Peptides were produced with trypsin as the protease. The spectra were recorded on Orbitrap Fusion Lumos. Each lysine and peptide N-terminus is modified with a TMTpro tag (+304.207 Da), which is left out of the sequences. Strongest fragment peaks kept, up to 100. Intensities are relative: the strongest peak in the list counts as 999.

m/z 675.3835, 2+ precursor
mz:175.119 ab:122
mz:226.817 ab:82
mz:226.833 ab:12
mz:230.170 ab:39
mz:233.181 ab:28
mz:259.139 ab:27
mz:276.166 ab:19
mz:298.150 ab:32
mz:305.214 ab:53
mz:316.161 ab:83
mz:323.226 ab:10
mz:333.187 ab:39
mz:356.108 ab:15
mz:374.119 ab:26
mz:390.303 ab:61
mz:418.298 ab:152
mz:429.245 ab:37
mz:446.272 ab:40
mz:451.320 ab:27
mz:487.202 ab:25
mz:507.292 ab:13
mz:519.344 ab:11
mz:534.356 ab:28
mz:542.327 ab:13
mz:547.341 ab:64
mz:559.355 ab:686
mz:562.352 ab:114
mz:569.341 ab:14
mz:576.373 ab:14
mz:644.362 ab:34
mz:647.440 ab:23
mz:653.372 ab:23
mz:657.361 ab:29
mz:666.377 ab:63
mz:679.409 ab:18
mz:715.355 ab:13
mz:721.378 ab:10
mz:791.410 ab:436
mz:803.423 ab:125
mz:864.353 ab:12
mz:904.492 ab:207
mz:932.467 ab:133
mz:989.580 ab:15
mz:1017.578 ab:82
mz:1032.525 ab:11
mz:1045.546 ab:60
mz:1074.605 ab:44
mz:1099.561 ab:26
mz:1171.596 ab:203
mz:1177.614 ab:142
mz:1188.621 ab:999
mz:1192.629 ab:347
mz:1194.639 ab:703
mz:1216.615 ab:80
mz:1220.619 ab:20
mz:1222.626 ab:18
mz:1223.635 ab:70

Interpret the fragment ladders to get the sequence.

A precursor at m/z 675.3835 with charge 2+ means a neutral mass of 1348.752 Da.

y ions, from the C-terminus, starting at water plus a proton (19.018):
y1 175.119: +156.101 = R
y2 276.166: +101.047 = T
y3 333.187: +57.021 = G
y4 446.272: +113.085 = L/I
y5 559.355: +113.083 = L/I
y7 803.423: +244.068 = a gap that could be D + E
y8 932.467: +129.044 = E
Mass difference, last y ion to MH+: 417.29 = L/I with the terminal +304.21

b ladder, read from the N-terminal end, beginning with a proton (1.007):
b1 418.298: +417.291 = L/I with the terminal +304.21
b2 547.341: +129.043 = E
b4 791.410: +244.069 = a gap that could be D + E, or M(+15.99) + P
b5 904.492: +113.082 = L/I
b6 1017.578: +113.086 = L/I
b7 1074.605: +57.027 = G
Step from the last b ion to MH+ less water: 257.14 = a gap that could be R + T

Reading, N- to C-terminus: LE[244.069]LLGTR (unresolved stretches are given as masses). Read L as L or I.

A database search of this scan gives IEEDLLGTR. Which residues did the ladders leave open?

244.069 Da is ED, whose residues add up to 244.070.
The whole peptide comes to 1348.752 Da, against 1348.752 measured.

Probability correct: 99%
Marked peaks: 175.119: y1, 276.166: y2, 333.187: y3, 446.272: y4, 559.355: y5, 803.423: y7, 932.467: y8, 418.298: b1, 547.341: b2, 791.410: b4, 904.492: b5, 1017.578: b6, 1074.605: b7, 259.139: y2-17, 316.161: y3-17, 429.245: y4-17, 542.327: y5-17, 657.361: y6-17, 390.303: a1, 519.344: a2, 989.580: a6, 666.377: precursor-18^2+, 356.108: internal-EED-18, 374.119: internal-EED, 487.202: internal-EEDL, 305.214: whole tag